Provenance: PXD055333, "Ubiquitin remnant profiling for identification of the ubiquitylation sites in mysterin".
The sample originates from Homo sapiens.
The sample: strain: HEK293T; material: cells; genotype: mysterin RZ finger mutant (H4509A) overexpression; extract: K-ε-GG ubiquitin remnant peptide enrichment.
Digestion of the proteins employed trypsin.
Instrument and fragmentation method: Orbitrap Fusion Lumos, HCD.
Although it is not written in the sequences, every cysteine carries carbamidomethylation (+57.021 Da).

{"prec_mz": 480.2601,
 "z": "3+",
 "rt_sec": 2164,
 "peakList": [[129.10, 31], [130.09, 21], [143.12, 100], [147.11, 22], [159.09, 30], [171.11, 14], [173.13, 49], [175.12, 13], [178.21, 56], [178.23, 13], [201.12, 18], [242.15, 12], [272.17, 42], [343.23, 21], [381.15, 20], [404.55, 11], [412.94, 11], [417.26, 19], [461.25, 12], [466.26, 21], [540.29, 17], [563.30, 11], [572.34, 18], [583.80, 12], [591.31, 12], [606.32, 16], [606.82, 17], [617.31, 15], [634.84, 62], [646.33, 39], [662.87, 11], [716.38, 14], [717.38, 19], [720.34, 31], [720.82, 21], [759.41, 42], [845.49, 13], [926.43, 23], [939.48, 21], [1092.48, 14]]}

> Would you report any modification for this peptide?
Yes, it bears a diglycine remnant of ubiquitin on K4.

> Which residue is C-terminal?
Lysine, K.

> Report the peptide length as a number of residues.
A total of 13 residues.

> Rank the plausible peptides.
GLSK[GG]ETHASAPVK
Estimated confidence: very strong, 99%

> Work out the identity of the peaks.
147.11 is y1; 343.23 is y3; 572.34 is y6; 939.48 is y9; 591.31 is y10++; 634.84 is y11++; 171.11 is b2; 129.10 is y1-H2O; 130.09 is y1-NH3; 242.15 is y5-H2O++; 461.25 is y9-H2O++; 143.12 is a2

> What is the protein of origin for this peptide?
Hexokinase-2 (HK2, P52789), residues 498 to 510.